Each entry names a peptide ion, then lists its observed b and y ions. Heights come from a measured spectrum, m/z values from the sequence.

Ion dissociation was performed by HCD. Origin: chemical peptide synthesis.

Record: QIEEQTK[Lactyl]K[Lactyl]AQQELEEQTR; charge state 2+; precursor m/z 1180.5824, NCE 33
```
175.12  0.22 y1+;
276.17  0.09 y2+;
404.23  0.21 y3+;
533.27  0.19 y4+;
662.31  0.22 y5+;
775.39  0.28 y6+;
904.44  0.11 y7+;
1032.50  0.27 y8+;
1160.55  0.33 y9+;
1231.59  1.00 y10+;
1431.71  0.75 y11+;
1631.82  0.11 y12+;
1732.87  0.12 y13+
```

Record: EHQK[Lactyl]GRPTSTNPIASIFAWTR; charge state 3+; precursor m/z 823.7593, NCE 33
```
175.12  0.08 y1+;
267.11  0.35 b2+;
276.17  0.03 y2+;
395.17  0.11 b3+;
404.71  0.01 b6++;
462.25  0.05 y3+;
503.76  0.01 b8++;
533.28  0.10 y4+;
547.27  0.01 b9++;
581.32  0.06 y10++;
595.28  0.04 b4+;
597.80  0.03 b10++;
654.82  0.29 b11++;
680.35  0.31 y5+;
703.34  0.14 b12++;
759.89  0.08 b13++;
793.44  0.11 y6+;
795.41  0.05 b14++;
808.41  0.05 b6+;
831.44  0.01 y15++;
838.92  0.01 b15++;
880.47  0.49 y7+;
909.49  0.02 y16++;
938.00  0.19 y17++;
951.50  1.00 y8+;
1006.51  0.01 b8+;
1038.06  0.23 y18++;
1064.59  0.17 y9+;
1102.08  0.46 y19++;
1161.64  0.41 y10+;
1170.61  0.01 y20++;
1194.59  0.03 b10+;
1275.68  0.05 y11+;
1308.63  0.22 b11+;
1376.73  0.02 y12+;
1463.76  0.01 y13+;
1661.86  0.03 y15+
```

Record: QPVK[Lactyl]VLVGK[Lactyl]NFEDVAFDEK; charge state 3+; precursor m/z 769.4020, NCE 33
```
147.11  0.27 y1+;
226.12  0.16 b2+;
276.16  0.53 y2+;
325.19  0.31 b3+;
391.18  0.56 y3+;
525.30  0.22 b4+;
538.25  0.70 y4+;
609.29  1.00 y5+;
624.37  0.48 b5+;
708.36  0.49 y6+;
737.46  0.52 b6+;
823.38  0.96 y7+;
836.52  0.56 b7+;
893.55  0.44 b8+;
952.43  0.84 y8+;
1093.66  0.12 b9+;
1099.49  0.57 y9+;
1207.70  0.06 b10+;
1213.54  0.51 y10+;
1470.67  0.12 y12+
```

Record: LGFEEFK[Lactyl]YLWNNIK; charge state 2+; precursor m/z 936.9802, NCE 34
```
147.11  0.63 y1+;
171.11  0.32 b2+;
260.20  0.24 y2+;
318.18  0.35 b3+;
374.24  0.53 y3+;
447.22  0.24 b4+;
488.28  1.00 y4+;
674.36  0.99 y5+;
787.45  0.61 y6+;
950.51  0.76 y7+;
1150.63  0.34 y8+;
1297.69  0.18 y9+
```

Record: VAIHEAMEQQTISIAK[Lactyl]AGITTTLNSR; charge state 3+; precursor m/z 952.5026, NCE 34
```
171.11  0.02 b2+;
175.12  0.09 y1+;
262.15  0.06 y2+;
284.20  0.01 b3+;
311.17  0.02 b6++;
376.19  0.10 y3+;
376.69  0.01 b7++;
421.26  0.06 b4+;
441.21  0.02 b8++;
489.28  0.08 y4+;
505.24  0.05 b9++;
550.30  0.10 b5+;
569.27  0.07 b10++;
590.33  0.11 y5+;
619.80  0.10 b11++;
621.34  0.13 b6+;
676.34  0.01 b12++;
691.37  0.20 y6+;
719.85  0.04 b13++;
752.38  0.12 b7+;
776.40  0.02 b14++;
792.42  0.43 y7+;
881.42  0.19 b8+;
905.51  0.19 y8+;
962.53  1.00 y9+;
1009.48  0.18 b9+;
1033.56  0.61 y10+;
1137.54  0.16 b10+;
1233.68  0.28 y11+;
1238.58  0.08 b11+;
1304.72  0.33 y12+;
1351.67  0.07 b12+;
1417.80  0.05 y13+;
1438.70  0.04 b13+;
1504.83  0.13 y14+;
1551.78  0.02 b14+;
1622.82  0.07 b15+
```

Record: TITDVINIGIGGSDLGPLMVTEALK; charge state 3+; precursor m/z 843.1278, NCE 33
```
147.11  0.26 y1+;
215.14  0.31 b2+;
260.20  0.06 y2+;
331.23  0.13 y3+;
431.21  0.18 b4+;
501.29  0.23 y9++;
530.28  0.16 b5+;
561.32  0.31 y5+;
643.37  0.08 b6+;
660.39  0.30 y6+;
757.41  0.10 b7+;
791.43  0.42 y7+;
870.49  0.17 b8+;
904.52  0.20 y8+;
927.51  0.09 b9+;
1001.57  0.65 y9+;
1040.60  0.07 b10+;
1058.59  1.00 y10+;
1171.68  0.22 y11+;
1286.70  0.09 y12+;
1430.76  0.06 y14+;
1487.78  0.17 y15+;
1657.88  0.10 y17+
```

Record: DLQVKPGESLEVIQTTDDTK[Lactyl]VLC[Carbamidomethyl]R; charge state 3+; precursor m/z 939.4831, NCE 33
```
175.12  0.68 y1+;
229.12  0.46 b2+;
357.18  1.00 b3+;
456.25  0.54 b4+;
584.34  0.07 b5+;
598.81  0.27 b11++;
648.35  0.08 b12++;
867.46  0.08 b8+;
954.49  0.33 b9+;
1067.57  0.30 b10+;
1196.62  0.89 b11+;
1295.68  0.64 b12+
```

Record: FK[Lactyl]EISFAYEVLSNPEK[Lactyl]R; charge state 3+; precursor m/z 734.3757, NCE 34
```
175.12  1.00 y1+;
348.19  0.04 b2+;
375.24  0.07 y2+;
477.23  0.05 b3+;
504.28  0.05 y3+;
601.33  0.13 y4+;
715.37  0.04 y5+;
802.41  0.18 y6+;
824.42  0.04 b6+;
895.46  0.06 b7+;
915.49  0.13 y7+;
1058.52  0.07 b8+
```

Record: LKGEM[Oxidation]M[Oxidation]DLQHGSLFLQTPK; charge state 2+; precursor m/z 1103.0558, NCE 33
```
147.11  0.25 y1+;
242.19  0.09 b2+;
244.17  1.00 y2+;
345.21  0.39 y3+;
473.27  0.11 y4+;
586.36  0.21 y5+;
680.31  0.05 b12++;
733.42  0.08 y6+;
990.56  0.21 y9+;
1127.62  0.19 y10+;
1255.68  0.07 y11+
```

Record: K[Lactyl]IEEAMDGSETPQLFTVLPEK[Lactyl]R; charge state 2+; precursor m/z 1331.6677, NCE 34
```
175.12  0.15 y1+;
314.21  0.22 b2+;
375.24  0.26 y2+;
443.25  0.17 b3+;
572.29  0.10 b4+;
601.33  1.00 y4+;
643.33  0.08 b5+;
714.41  0.56 y5+;
774.37  0.05 b6+;
813.48  0.16 y6+;
889.40  0.05 b7+;
914.53  0.30 y7+;
1061.60  0.21 y8+;
1174.68  0.11 y9+;
1399.79  0.78 y11+;
1500.84  0.19 y12+;
1629.88  0.08 y13+;
1716.92  0.04 y14+;
1773.94  0.10 y15+;
1888.97  0.09 y16+
```

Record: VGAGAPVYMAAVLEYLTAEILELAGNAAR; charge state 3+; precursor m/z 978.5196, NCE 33
```
175.12  0.23 y1+;
356.19  0.36 b5+;
488.26  1.00 y5+;
559.29  0.48 y6+;
672.38  0.28 y7+;
801.42  0.40 y8+;
914.51  0.65 y9+;
1156.63  0.26 y11+;
1227.67  0.18 y12+;
1328.72  0.30 y13+
```

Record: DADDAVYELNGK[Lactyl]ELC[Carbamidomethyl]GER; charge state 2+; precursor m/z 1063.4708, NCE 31
```
175.12  0.21 y1+;
187.07  0.17 b2+;
302.10  0.32 b3+;
304.16  0.03 y2+;
361.18  0.27 y3+;
417.13  0.26 b4+;
488.16  1.00 b5+;
587.23  0.46 b6+;
750.29  0.10 b7+;
879.34  0.09 b8+;
992.42  0.05 b9+;
1020.48  0.03 y8+;
1134.52  0.01 y9+;
1163.49  0.04 b11+;
1363.60  0.01 b12+;
1939.87  0.02 y16+
```

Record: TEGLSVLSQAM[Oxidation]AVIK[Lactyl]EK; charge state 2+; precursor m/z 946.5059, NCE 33
```
147.11  0.19 y1+;
231.10  0.45 b2+;
276.16  0.15 y2+;
288.12  1.00 b3+;
401.20  0.10 b4+;
476.27  0.69 y3+;
488.24  0.10 b5+;
587.30  0.09 b6+;
589.36  0.56 y4+;
653.36  0.09 y11++;
688.42  0.19 y5+;
759.46  0.20 y6+;
906.50  0.17 y7+;
977.53  0.29 y8+;
1105.59  0.17 y9+;
1192.62  0.63 y10+;
1305.71  0.46 y11+;
1404.78  0.10 y12+;
1491.81  0.17 y13+
```

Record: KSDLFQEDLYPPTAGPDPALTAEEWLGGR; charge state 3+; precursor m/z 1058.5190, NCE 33
```
175.12  0.03 y1+;
232.14  0.02 y2+;
289.16  0.14 y3+;
296.16  0.14 b5++;
331.16  0.02 b3+;
402.25  0.07 y4+;
444.25  0.04 b4+;
588.33  0.14 y5+;
591.31  0.06 b5+;
620.30  0.02 b10++;
650.34  0.16 y12++;
717.37  0.13 y6+;
719.37  0.05 b6+;
756.38  0.04 y14++;
784.89  0.02 y15++;
820.41  0.03 y16++;
846.41  0.16 y7+;
848.41  0.07 b7+;
917.45  0.29 y8+;
919.46  0.09 y18++;
963.44  0.14 b8+;
967.98  0.97 y19++;
1018.50  0.56 y9+;
1049.52  0.03 y20++;
1076.53  0.24 b9+;
1131.58  0.27 y10+;
1202.62  0.10 y11+;
1239.59  0.80 b10+;
1299.67  1.00 y12+;
1336.64  0.03 b11+;
1511.75  0.22 y14+;
1534.74  0.02 b13+;
1568.77  0.22 y15+;
1605.78  0.05 b14+;
1639.81  0.07 y16+;
1662.80  0.05 b15+;
1740.86  0.04 y17+;
1837.91  0.06 y18+
```